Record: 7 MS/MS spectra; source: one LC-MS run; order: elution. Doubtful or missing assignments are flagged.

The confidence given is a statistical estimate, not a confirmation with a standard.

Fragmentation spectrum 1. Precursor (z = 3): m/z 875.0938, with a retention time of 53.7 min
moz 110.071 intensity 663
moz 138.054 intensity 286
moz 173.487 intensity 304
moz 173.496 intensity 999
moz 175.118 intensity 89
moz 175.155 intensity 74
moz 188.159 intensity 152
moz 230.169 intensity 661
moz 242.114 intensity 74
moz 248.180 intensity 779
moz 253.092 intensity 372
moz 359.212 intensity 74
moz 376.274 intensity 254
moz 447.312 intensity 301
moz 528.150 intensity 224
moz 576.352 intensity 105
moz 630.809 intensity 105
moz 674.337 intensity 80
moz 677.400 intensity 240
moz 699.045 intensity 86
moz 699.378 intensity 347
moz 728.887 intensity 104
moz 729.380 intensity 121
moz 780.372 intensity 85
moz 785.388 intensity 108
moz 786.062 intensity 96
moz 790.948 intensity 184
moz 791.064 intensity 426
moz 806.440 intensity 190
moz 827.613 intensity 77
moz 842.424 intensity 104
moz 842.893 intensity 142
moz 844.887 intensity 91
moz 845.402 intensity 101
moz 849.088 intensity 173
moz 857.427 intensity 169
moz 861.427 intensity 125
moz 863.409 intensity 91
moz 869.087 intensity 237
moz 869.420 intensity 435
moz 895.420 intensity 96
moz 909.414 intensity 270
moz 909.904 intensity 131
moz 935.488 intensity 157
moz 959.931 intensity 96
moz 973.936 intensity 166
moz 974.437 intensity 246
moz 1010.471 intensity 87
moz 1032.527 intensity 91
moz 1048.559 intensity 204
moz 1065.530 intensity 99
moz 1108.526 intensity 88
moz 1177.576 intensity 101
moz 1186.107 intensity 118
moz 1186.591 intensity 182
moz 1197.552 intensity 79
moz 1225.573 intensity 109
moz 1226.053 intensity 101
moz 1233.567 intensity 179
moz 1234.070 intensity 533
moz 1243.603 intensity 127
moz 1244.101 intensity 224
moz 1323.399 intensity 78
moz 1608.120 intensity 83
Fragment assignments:
ion	m/z
Imm-H	110.071
tag ion	230.169
parent-NH3+++	869.420
y2+	447.312
b12++	909.414
y1+	376.274
b13++ M+1	974.437
y4+	677.400
parent-H2O+++	869.087
y5+	806.440
b13++	973.936
y6+	935.488
y3+	576.352
b11++	844.887
b10++	780.372
Match: (tmt)-HDC(cam)DLLREQYEEETEAK(tmt)
Reliability: 0.90
Modified residues: a TMT 6/10/11-plex tag on the N-terminus, carbamidomethylation on C3 and a TMT 6/10/11-plex tag on K17
Share of listed intensity explained: 32%
Order taken from the database: H1-Y10

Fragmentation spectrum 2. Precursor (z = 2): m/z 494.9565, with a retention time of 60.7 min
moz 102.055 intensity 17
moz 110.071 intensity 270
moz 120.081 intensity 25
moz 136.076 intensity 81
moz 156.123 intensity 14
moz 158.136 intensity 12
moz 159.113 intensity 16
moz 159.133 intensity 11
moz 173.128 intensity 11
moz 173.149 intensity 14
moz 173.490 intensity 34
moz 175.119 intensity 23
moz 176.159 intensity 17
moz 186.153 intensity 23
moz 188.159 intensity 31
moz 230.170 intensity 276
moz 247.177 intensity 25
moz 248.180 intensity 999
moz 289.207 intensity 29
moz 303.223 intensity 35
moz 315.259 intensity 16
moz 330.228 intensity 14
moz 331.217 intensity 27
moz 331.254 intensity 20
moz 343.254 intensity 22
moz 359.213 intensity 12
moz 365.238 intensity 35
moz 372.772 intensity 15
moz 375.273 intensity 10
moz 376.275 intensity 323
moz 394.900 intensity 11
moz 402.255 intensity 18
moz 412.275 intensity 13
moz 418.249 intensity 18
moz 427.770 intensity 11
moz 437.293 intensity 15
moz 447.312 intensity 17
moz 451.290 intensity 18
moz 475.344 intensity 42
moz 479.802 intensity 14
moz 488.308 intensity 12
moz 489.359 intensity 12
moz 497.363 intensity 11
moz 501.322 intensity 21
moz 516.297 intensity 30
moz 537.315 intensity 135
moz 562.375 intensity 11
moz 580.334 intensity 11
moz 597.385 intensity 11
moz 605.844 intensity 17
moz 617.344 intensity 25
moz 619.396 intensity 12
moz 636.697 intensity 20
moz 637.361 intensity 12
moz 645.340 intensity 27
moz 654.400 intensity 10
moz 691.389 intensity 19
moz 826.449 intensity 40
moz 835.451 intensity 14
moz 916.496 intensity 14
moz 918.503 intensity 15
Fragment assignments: none made
Match: unidentified

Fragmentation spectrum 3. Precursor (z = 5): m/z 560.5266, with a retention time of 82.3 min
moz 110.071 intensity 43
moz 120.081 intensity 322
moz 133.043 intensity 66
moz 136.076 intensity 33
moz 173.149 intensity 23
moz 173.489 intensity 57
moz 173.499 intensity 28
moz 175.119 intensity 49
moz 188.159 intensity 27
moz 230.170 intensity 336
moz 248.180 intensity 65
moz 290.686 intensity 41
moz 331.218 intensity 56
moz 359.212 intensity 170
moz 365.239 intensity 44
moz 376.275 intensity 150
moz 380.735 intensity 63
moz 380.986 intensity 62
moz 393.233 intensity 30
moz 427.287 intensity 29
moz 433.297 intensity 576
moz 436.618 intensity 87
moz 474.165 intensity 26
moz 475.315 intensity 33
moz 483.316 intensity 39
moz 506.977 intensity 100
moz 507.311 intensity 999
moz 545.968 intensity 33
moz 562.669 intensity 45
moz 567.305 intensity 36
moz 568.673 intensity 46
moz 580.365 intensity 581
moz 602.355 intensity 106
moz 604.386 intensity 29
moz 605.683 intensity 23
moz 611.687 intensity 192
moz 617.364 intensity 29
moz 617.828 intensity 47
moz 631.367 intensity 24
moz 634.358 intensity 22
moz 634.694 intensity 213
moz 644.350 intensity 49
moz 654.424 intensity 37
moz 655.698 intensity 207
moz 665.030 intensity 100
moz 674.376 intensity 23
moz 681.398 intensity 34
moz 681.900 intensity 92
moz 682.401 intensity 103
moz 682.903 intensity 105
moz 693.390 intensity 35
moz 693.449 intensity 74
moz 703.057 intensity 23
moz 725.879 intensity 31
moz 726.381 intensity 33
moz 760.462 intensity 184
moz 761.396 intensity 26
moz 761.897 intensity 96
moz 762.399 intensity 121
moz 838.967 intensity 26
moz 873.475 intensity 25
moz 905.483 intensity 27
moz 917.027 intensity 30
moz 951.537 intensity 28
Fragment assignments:
ion	m/z
b7+++	507.311
y3+	580.365
y2+	433.297
tag ion	230.170
Imm-F	120.081
b10+++	611.687
b7++	760.462
b1+	359.212
y1+	376.275
b11+++	665.030
b5+++	436.618
y4+	693.449
Imm-C(cam)	133.043
a1+	331.218
b9+++	568.673
Imm-H	110.071
y3++	290.686
b5++	654.424
b10++	917.027
int(PSEC(cam))	474.165
Match: (tmt)-EPHK(tmt)K(tmt)PDPSEC(cam)LLFGK(tmt)
Reliability: 0.99
Modified residues: a TMT 6/10/11-plex tag on the N-terminus, a TMT 6/10/11-plex tag on K4, a TMT 6/10/11-plex tag on K5, carbamidomethylation on C11 and a TMT 6/10/11-plex tag on K16
Share of listed intensity explained: 63%
Order taken from the database: P2-K5, P6-D7, P8-S9

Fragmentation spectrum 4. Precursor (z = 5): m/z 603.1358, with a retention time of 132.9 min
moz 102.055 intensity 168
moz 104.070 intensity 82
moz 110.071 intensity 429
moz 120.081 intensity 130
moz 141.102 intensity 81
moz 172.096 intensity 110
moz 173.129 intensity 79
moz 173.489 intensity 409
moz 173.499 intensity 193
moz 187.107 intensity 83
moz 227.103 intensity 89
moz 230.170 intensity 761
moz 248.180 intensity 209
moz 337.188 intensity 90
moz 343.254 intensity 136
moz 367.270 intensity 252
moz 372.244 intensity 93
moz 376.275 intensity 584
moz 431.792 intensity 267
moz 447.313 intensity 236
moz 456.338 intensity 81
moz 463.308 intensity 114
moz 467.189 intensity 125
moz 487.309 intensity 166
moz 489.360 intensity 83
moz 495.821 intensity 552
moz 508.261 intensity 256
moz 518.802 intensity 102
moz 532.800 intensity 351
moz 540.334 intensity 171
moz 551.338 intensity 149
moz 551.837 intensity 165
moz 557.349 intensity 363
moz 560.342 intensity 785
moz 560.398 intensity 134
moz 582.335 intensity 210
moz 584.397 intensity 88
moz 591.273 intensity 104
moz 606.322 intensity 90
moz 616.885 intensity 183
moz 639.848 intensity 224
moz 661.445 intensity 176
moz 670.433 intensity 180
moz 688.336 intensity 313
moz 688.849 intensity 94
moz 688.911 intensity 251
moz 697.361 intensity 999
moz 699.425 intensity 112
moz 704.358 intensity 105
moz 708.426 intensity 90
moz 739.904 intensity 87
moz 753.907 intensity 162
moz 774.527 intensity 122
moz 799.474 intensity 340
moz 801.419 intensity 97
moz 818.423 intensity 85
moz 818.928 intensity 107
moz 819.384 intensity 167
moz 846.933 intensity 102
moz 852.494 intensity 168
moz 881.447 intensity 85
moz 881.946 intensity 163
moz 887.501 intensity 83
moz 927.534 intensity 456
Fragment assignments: none made
Match: not identified
Several fragments fit a peptide of similar m/z: (tmt)-ILGADTSVDLEETGR (3+), giving b2+ 456.338, b4+ 584.397, y5+ 591.273, b5+ 699.425, y6+ 704.358, y7+ 819.384, b7+ 887.501

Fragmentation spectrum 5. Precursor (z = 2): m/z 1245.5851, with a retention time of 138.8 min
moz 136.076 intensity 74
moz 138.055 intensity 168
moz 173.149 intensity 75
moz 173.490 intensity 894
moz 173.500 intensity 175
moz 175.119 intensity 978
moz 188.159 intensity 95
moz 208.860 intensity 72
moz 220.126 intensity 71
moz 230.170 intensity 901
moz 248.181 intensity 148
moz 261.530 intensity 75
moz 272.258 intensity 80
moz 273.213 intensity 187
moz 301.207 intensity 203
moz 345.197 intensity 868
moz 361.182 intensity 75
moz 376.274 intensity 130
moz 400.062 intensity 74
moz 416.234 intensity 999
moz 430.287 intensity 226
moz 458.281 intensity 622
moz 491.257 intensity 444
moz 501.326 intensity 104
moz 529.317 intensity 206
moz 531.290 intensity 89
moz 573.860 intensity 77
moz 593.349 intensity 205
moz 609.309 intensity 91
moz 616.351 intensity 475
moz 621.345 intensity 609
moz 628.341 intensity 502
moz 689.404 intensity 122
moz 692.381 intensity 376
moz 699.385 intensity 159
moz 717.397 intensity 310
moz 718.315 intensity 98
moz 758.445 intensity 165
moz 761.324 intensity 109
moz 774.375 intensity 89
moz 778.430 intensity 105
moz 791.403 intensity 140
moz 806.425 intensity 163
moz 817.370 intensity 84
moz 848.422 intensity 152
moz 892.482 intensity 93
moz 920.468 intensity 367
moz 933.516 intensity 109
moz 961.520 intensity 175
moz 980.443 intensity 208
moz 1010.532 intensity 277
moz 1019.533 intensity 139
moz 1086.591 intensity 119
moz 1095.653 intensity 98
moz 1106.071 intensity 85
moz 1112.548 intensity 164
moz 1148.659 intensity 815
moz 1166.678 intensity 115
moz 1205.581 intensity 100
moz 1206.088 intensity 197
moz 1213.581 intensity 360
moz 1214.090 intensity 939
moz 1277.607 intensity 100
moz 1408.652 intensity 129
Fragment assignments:
ion	m/z
b2+	416.234
y1+	175.119
parent-CH4SO++ M+1	1214.090
tag ion	230.170
b4+	616.351
y4+	491.257
parent-CH4SO++	1213.581
b5+	717.397
y8-CH4SO+	980.443
b3+	529.317
b1+	301.207
a1+	273.213
b7+	961.520
b5-H2O+	699.385
a5+	689.404
a3+	501.326
Imm-Y	136.076
Match: (tmt)-ADISTPFLQEDYM(ox)QDSQTR
Reliability: 0.90
Modified residues: a TMT 6/10/11-plex tag on the N-terminus and oxidation on M13
Share of listed intensity explained: 41%
Order taken from the database: P6-F7, L8-D15, S16-T18

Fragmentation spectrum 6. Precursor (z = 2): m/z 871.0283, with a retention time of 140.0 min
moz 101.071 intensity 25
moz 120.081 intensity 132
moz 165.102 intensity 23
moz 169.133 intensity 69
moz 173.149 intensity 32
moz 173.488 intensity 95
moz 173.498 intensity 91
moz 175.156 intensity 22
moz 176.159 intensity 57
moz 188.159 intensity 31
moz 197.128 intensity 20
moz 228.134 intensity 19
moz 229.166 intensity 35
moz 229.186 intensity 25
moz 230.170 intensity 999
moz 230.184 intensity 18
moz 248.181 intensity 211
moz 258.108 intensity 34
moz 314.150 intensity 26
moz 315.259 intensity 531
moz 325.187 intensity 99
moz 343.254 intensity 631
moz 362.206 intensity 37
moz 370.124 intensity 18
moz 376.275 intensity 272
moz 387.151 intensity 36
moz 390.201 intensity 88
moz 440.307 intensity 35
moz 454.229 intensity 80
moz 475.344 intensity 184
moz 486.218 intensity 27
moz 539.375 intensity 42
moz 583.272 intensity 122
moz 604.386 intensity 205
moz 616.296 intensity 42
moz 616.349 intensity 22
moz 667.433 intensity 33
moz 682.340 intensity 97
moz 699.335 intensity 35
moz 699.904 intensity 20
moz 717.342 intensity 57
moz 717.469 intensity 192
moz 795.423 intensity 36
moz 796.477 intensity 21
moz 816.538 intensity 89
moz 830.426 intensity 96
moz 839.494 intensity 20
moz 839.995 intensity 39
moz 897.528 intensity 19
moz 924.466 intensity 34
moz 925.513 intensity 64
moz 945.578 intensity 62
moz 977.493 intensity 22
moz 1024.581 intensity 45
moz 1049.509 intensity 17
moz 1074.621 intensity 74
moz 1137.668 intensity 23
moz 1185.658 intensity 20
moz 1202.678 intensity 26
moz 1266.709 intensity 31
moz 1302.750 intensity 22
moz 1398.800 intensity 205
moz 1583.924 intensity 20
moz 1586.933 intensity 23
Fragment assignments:
ion	m/z
tag ion	230.170
b1+	343.254
a1+	315.259
y1+	376.275
y10+	1398.800
y3+	604.386
y4+	717.469
y2+	475.344
int(PVQEE)	583.272
int(PVQ)	325.187
int(PVQEEV)	682.340
y5+	816.538
int(PVQE)	454.229
y7+	1074.621
int(PV-CO)	169.133
b6+	925.513
y6+	945.578
b7+	1024.581
b3+	539.375
int(QEE)	387.151
b2+	440.307
int(QE)	258.108
b4+	667.433
b9+	1266.709
int(VQEE)	486.218
y8+	1202.678
Imm-Q	101.071
b8+	1137.668
b5+	796.477
y8-NH3+	1185.658
int(PV)	197.128
y10++	699.904
a6+	897.528
int(VQ)	228.134
Match: (tmt)-IPVQEEVIEVK(tmt)
Reliability: 0.99
Modified residues: a TMT 6/10/11-plex tag on the N-terminus and a TMT 6/10/11-plex tag on K11
Share of listed intensity explained: 76%
Order taken from the database: none

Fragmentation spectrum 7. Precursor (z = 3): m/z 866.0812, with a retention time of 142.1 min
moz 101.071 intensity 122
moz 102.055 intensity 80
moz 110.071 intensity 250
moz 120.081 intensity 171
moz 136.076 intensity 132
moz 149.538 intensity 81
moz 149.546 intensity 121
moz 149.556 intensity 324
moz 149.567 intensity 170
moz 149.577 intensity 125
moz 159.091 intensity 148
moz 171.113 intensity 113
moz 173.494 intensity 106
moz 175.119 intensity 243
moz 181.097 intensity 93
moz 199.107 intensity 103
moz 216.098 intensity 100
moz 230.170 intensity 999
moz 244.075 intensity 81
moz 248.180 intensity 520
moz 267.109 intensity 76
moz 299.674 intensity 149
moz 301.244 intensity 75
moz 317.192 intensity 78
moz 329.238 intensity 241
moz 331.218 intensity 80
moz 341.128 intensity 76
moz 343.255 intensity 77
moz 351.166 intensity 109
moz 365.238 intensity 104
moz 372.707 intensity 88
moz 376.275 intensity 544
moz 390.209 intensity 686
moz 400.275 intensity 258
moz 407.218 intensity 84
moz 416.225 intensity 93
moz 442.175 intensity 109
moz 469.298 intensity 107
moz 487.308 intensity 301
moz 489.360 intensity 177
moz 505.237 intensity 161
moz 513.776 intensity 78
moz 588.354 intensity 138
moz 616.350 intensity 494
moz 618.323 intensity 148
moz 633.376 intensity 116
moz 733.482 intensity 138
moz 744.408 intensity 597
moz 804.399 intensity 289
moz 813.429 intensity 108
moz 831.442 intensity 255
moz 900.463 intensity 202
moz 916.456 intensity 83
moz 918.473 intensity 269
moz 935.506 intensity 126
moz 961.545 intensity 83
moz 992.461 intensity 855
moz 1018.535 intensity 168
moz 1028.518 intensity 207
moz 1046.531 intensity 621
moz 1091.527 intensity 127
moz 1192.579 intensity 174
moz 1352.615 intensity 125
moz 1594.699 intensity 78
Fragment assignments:
ion	m/z
tag ion	230.170
y9+	992.461
y4+	390.209
b8+	1046.531
b5+	744.408
b4+	616.350
b3+	487.308
y7+	804.399
b7+	918.473
b2+	400.275
b6+	831.442
y1+	175.119
b1+	329.238
b8-H2O+	1028.518
b7-H2O+	900.463
y11+	1192.579
a8+	1018.535
y5+	505.237
y6+	618.323
Imm-W	159.091
a4+	588.354
y10+	1091.527
y12+	1352.615
Imm-Q	101.071
int(PT-CO)	171.113
b6-H2O+	813.429
b3-H2O+	469.298
int(PT)	199.107
int(QS)	216.098
int(PT-H2O)	181.097
Imm-E	102.055
a1+	301.244
Match: (tmt)-VASEQSSQPTC(cam)TVGMWIDAGSR
Reliability: 0.99
Modified residues: a TMT 6/10/11-plex tag on the N-terminus and carbamidomethylation on C11
Share of listed intensity explained: 65%
Order taken from the database: P9-T10, G14-M15, A19-S21

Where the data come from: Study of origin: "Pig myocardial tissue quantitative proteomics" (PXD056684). The sample analysed here came from Sus scrofa domesticus. Conditions of this sample: strain: Large White; material: myocardial tissue. enzyme=trypsin. MS instrument: Orbitrap Fusion | fragmentation: HCD.